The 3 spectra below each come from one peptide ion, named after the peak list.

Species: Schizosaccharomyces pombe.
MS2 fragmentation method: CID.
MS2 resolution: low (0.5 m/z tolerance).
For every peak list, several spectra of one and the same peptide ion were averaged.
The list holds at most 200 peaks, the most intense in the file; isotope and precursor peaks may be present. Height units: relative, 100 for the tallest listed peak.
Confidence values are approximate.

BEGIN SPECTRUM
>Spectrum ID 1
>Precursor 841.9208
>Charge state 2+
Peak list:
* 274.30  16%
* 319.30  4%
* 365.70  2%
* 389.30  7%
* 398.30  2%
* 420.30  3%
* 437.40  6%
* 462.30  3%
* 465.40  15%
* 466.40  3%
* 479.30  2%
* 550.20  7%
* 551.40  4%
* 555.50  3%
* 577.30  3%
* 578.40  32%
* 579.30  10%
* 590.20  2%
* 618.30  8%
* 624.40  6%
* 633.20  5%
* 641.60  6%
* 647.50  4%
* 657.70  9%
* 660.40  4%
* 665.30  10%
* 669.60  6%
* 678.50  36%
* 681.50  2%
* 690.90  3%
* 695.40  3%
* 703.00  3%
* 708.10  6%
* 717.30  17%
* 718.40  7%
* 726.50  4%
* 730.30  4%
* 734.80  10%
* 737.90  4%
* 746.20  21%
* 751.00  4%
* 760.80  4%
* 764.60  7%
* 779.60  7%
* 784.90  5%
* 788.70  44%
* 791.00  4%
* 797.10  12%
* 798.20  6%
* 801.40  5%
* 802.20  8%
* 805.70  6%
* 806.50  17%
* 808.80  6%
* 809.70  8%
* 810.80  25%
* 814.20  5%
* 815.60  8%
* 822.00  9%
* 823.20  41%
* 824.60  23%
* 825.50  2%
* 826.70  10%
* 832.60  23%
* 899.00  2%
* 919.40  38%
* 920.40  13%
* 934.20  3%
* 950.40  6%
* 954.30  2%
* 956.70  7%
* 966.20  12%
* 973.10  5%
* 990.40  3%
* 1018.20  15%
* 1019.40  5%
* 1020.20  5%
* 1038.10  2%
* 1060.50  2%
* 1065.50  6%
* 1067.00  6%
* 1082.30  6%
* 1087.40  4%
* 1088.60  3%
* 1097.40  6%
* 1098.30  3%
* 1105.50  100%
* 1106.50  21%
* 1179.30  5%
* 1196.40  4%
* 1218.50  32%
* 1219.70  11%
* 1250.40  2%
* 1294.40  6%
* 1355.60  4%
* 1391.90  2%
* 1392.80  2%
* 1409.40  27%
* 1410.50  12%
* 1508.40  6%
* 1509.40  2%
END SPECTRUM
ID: DVLHISVSDVNDDVR (0.99)
Share of listed intensity explained: 47%
Identified fragments: y2 = 274.30 | y3 = 389.30 | y5 = 618.30 | y6 = 717.30 | y8 = 919.40 | y9 = 1018.20 | y10 = 1105.50 | y11 = 1218.50 | y12 = 1355.60 | y12²⁺ = 678.50 | y13²⁺ = 734.80 | b4 = 465.40 | b5 = 578.40 | b6 = 665.30 | b7 = 764.60 | b10 = 1065.50 | b13 = 1409.40 | y10-H2O = 1087.40 | b4 M+1 = 466.40 | b5 M+1 = 579.30 | y6 M+1 = 718.40 | y8 M+1 = 920.40 | y10 M+1 = 1106.50 | y11 M+1 = 1219.70 | b13 M+1 = 1410.50

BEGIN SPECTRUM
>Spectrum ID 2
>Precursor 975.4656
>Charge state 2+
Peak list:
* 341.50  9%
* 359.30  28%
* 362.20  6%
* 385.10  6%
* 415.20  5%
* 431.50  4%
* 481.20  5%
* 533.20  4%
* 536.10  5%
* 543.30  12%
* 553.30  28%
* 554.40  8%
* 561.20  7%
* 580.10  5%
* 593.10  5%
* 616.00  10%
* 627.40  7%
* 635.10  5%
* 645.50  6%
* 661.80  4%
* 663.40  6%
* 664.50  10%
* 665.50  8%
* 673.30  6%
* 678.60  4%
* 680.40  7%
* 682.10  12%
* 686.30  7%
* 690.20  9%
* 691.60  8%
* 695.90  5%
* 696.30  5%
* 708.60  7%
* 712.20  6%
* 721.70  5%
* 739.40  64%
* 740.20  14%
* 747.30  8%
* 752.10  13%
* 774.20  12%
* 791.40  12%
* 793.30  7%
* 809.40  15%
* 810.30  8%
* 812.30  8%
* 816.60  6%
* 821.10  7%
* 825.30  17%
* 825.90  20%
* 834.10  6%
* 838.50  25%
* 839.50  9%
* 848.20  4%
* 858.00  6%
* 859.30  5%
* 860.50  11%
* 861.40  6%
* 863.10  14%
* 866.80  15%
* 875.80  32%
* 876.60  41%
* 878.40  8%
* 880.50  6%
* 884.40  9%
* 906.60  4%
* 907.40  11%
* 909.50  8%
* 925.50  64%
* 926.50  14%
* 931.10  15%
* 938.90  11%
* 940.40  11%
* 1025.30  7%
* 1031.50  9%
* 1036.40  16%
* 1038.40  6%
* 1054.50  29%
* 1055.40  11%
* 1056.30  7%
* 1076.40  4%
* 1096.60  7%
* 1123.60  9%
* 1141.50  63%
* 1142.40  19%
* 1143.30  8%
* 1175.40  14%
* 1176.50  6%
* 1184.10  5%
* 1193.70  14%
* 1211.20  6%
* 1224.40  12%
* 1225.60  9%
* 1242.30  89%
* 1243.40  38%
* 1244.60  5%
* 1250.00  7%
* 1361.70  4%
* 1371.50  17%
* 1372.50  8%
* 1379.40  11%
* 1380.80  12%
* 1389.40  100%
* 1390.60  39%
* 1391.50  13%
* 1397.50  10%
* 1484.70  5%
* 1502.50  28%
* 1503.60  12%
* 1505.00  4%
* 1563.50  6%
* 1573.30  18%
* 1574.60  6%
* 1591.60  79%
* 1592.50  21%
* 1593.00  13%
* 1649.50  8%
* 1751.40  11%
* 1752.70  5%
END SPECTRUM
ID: AQTFLFTSESVGEGHPDK (0.99)
Share of listed intensity explained: 61%
Identified fragments: y3 = 359.30 | y5 = 553.30 | y6 = 682.10 | y7 = 739.40 | y8 = 838.50 | y9 = 925.50 | y10 = 1054.50 | y11 = 1141.50 | y12 = 1242.30 | y13 = 1389.40 | y14 = 1502.50 | y14²⁺ = 752.10 | y15²⁺ = 825.30 | y16²⁺ = 875.80 | b5 = 561.20 | b7 = 809.40 | b9 = 1025.30 | b13 = 1397.50 | b15 = 1591.60 | y9-H2O = 907.40 | y10-H2O = 1036.40 | y11-H2O = 1123.60 | y14-H2O = 1484.70 | b5-H2O = 543.30 | b6-H2O = 690.20 | b7-H2O = 791.40 | b8-H2O = 878.40 | b11-H2O = 1193.70 | b15-NH3 = 1574.60 | a5 = 533.20 | a6 = 680.40 | y5 M+1 = 554.40 | b7 M+1 = 810.30 | y8 M+1 = 839.50 | y9 M+1 = 926.50 | y10 M+1 = 1055.40 | y11 M+1 = 1142.40 | y12 M+1 = 1243.40 | y13 M+1 = 1390.60 | y14 M+1 = 1503.60 | b15 M+1 = 1592.50

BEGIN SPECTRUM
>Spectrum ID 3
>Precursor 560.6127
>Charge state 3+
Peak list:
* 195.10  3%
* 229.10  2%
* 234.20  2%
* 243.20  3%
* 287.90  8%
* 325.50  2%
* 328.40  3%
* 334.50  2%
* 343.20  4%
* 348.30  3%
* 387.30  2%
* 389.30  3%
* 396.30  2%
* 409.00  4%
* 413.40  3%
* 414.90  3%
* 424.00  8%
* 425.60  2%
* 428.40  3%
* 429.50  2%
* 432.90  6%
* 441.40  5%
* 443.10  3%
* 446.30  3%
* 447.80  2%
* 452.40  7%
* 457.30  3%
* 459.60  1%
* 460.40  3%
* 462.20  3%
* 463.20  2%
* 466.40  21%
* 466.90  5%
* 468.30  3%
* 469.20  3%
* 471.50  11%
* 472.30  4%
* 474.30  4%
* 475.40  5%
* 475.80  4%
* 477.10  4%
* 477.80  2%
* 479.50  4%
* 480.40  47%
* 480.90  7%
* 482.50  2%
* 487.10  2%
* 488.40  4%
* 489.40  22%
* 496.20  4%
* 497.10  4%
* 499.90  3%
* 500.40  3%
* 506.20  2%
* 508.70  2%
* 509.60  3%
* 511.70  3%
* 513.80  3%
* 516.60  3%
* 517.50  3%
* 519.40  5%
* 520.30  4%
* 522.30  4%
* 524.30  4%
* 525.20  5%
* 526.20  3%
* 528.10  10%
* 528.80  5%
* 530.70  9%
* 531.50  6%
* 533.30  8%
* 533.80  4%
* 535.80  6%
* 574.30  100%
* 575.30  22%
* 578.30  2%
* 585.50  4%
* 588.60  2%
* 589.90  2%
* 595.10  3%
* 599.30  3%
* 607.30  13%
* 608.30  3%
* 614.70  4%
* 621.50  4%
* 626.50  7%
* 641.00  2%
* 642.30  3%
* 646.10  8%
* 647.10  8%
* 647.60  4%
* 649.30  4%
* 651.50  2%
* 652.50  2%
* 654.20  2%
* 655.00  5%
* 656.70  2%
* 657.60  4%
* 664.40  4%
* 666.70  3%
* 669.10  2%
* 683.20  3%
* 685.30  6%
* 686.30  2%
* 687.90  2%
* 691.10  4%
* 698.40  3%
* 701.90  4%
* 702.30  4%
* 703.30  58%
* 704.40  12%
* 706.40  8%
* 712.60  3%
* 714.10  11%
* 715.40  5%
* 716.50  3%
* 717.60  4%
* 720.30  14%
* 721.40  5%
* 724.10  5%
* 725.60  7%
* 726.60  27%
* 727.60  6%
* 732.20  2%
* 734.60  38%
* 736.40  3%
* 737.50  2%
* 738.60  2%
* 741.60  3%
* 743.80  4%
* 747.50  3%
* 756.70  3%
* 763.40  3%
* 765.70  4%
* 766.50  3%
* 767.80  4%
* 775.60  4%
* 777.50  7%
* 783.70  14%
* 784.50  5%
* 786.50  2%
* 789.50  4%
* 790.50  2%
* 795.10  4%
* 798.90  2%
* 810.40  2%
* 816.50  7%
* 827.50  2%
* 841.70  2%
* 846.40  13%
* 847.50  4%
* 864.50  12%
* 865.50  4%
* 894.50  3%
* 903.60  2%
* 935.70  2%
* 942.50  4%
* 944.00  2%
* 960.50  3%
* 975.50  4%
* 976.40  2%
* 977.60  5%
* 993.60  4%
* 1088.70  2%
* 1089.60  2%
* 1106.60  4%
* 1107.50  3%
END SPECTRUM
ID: GHPSIDIGSIEPENSK (0.99)
Share of listed intensity explained: 42%
Identified fragments: y2 = 234.20 | y3 = 348.30 | y5 = 574.30 | y5²⁺ = 287.90 | y6 = 703.30 | y7 = 816.50 | y9 = 960.50 | b2 = 195.10 | b6 = 607.30 | b7 = 720.30 | b8 = 777.50 | b9 = 864.50 | b10 = 977.60 | b10²⁺ = 489.40 | b11 = 1106.60 | y14-H2O²⁺ = 734.60 | b9-H2O = 846.40 | b10-H2O²⁺ or y9²⁺ = 480.40 | y5 M+1 = 575.30 | b6 M+1 = 608.30 | y6 M+1 = 704.40 | b7 M+1 = 721.40 | b9-H2O M+1 = 847.50 | b9 M+1 = 865.50 | b11 M+1 = 1107.50